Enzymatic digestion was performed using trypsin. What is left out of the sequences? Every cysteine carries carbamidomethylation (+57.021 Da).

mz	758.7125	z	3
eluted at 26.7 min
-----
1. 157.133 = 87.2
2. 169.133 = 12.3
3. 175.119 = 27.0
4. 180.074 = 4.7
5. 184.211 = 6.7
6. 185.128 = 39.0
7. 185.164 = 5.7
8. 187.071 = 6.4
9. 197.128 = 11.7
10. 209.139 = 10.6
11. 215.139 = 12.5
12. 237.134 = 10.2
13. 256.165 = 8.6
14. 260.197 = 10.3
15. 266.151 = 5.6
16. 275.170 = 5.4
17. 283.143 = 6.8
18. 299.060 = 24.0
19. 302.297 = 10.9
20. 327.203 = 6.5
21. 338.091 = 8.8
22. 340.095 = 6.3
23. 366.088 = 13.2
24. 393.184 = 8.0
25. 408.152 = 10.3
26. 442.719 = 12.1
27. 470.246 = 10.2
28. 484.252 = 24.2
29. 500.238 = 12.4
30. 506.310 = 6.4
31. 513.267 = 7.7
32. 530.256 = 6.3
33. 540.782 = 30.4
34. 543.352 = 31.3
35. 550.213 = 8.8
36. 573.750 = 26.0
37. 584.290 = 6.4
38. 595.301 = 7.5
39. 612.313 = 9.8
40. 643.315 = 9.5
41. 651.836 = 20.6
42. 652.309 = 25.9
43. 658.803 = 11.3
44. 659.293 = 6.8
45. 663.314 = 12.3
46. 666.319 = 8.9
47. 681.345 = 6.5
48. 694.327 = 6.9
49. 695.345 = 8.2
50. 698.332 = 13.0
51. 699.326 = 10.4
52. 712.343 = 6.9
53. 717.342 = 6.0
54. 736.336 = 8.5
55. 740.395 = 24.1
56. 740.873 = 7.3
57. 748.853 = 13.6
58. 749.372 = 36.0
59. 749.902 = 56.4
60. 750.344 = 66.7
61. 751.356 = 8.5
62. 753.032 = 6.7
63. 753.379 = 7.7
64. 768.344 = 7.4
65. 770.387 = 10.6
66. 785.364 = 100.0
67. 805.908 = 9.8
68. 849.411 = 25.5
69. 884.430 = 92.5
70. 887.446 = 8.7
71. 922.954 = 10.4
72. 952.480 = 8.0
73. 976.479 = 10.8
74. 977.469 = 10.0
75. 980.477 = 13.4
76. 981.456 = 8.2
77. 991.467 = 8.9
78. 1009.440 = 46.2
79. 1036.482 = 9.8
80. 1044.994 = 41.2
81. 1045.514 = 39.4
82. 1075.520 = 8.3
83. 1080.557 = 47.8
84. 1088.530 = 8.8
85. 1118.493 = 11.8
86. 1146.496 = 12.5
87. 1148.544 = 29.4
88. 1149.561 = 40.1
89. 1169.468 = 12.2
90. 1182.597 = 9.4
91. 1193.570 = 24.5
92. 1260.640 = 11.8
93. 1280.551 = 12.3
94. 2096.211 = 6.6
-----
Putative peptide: IEEEYAKTETPVVSNNSAHR
Probability correct: 90%
Modified residues: none
Elemental formula: C96H152N28O36
Intensity explained: 25%
Backbone bonds with an ion: 10 of 19
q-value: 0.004
Neutral mass: 2273.116 Da
Cleavage: one end was not made by the enzyme
Ion assignments:
- y1, 175.12
- y4, 470.25
- y5, 584.29
- y6, 698.33
- y7, 785.36
- y7(2+), 393.18
- y8, 884.43
- y8(2+), 442.72
- y10, 1080.56
- y10(2+), 540.78
- y14(2+), 770.39
- y15(2+), 805.91
- y16(2+), 887.45
- y7-NH3, 768.34
- a2, 215.14
- parent-NH3(3+), 753.03